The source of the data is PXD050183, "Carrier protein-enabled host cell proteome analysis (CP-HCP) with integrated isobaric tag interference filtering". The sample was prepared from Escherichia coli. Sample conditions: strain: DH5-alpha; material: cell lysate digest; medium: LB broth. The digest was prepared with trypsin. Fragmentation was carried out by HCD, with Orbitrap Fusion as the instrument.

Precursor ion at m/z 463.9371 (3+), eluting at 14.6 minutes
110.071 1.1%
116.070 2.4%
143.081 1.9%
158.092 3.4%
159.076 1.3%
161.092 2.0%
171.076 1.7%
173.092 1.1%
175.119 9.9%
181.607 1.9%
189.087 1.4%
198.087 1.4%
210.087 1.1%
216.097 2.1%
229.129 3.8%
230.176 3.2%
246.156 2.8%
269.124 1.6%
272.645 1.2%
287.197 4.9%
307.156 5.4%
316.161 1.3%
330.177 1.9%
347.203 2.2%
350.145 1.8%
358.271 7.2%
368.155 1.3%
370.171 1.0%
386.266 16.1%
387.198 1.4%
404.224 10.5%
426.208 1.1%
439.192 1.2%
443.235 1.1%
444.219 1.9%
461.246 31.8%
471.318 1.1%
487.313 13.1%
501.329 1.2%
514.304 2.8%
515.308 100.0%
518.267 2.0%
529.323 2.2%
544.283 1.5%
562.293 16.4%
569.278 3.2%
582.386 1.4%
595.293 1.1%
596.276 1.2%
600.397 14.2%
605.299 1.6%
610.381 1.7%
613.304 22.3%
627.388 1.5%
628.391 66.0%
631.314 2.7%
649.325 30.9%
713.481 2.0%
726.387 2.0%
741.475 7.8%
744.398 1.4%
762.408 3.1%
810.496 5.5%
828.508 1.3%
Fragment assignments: y1 +R at 175.119, y2 +A at 246.156, y3 +T at 347.203, y4 +G at 404.224, y5 +G at 461.246, y6 +T at 562.293, y7 +S at 649.325, y8 +L at 762.408, b4 at 628.391, b5 +L at 741.475, b6 +S at 828.508, y1-NH3 at 158.092, y2-NH3 at 229.129, y3-NH3 at 330.177, y4-NH3 at 387.198, y5-H2O at 443.235, y5-NH3 at 444.219, y6-H2O at 544.283, y6-H2O(2+) at 272.645, y7-H2O at 631.314, y7-H2O(2+) at 316.161, y8-H2O at 744.398, b4-H2O at 610.381, b6-H2O at 810.496, int. TG at 159.076, int. ST-CO at 161.092, int. ST-H2O at 171.076, int. TA at 173.092, int. ST at 189.087, int. TGG-H2O at 198.087, int. TGG at 216.097
Best candidate: [TMT6plex]-GVELLSTGGTAR
Conf.: secure, 99%
Mods: a TMT 6/10/11-plex tag on the N-terminus
Calculated mass: 1388.7826 Da
Mass error: +4.9 ppm
Share of listed intensity explained: 50%
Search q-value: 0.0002
Residues the ladder does not order: G1-L4